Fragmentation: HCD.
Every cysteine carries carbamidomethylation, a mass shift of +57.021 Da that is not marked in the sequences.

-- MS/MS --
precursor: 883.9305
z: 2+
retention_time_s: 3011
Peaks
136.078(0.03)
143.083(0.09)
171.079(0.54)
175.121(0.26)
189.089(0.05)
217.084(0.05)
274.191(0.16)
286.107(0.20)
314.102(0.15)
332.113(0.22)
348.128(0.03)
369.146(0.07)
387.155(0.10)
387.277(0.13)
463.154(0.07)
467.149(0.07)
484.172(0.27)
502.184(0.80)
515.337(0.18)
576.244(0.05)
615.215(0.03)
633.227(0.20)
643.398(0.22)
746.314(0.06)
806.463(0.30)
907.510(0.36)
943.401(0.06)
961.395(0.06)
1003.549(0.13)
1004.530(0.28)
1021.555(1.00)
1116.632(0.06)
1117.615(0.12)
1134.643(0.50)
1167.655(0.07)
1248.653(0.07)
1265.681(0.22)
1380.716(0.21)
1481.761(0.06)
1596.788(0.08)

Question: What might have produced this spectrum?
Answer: [Acetyl]-QDTDMLNTYQQLVR (99%)

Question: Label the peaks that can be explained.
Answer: [(175.121, "y1"), (274.191, "y2"), (387.277, "y3"), (515.337, "y4"), (643.398, "y5"), (806.463, "y6"), (907.510, "y7"), (1021.555, "y8"), (1134.643, "y9"), (1265.681, "y10"), (1380.716, "y11"), (1481.761, "y12"), (1596.788, "y13"), (171.079, "b1"), (286.107, "b2"), (387.155, "b3"), (502.184, "b4"), (633.227, "b5"), (746.314, "b6"), (1003.549, "y8-H2O"), (1004.530, "y8-NH3"), (1116.632, "y9-H2O"), (1117.615, "y9-NH3"), (1248.653, "y10-NH3"), (369.146, "b3-H2O"), (484.172, "b4-H2O"), (615.215, "b5-H2O"), (943.401, "b8-H2O"), (143.083, "a1"), (189.089, "int(DT-CO)"), (217.084, "int(DT)"), (314.102, "int(DTD-H2O)"), (332.113, "int(DTD)"), (348.128, "int(TDM)"), (463.154, "int(DTDM)"), (136.078, "immonium Y")]

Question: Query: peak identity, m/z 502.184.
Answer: m/z 502.184 = b4; the first 4 residues (QDTD), charge 1+.

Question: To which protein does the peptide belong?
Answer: Testis-specific protein 10-interacting protein (TSGA10IP, Q3SY00), residues 3 to 16.

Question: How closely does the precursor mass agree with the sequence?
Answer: m/z calculated: 883.9225. Resulting error: +9.0 ppm.